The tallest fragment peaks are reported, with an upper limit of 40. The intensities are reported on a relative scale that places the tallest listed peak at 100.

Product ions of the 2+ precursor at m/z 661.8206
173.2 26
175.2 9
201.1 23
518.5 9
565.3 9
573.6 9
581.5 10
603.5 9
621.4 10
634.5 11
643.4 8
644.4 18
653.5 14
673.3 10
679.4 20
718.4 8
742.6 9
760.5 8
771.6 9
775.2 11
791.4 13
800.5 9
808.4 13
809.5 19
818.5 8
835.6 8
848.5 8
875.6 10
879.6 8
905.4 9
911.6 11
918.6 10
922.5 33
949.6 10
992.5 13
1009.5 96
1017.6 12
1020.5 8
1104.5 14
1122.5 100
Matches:
* TVLSNENQFDR, 0.99
Modifications: none; Bond coverage: 7 of 10; Residues whose order the peaks leave open: T1-V2, Q8-D10
Fragment assignments: a2 (173.2); y1 (175.2); b2 (201.1); y4 (565.3); b6 (644.4); y5 (679.4); y6 (808.4); y7-NH3 (905.4); y7 (922.5); y8-NH3 (992.5); y8 (1009.5); y9-H2O (1104.5); y9 (1122.5)

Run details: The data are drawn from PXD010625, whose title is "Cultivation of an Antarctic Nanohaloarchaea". Recorded for this sample: run type: fraction series; organism: Candidatus Nanohaloarchaeum antarcticus with Halorubrum lacusprofundi (enrichment co-culture); material: cells (whole cell protein extract); extract: SDS-PAGE gel slice, in-gel trypsin digest; fraction: gel slice below 52 kDa. The enzyme used for digestion was trypsin. Acquisition was done on Orbitrap Fusion Lumos. Low-resolution MS/MS; allow 0.5 m/z on fragment masses.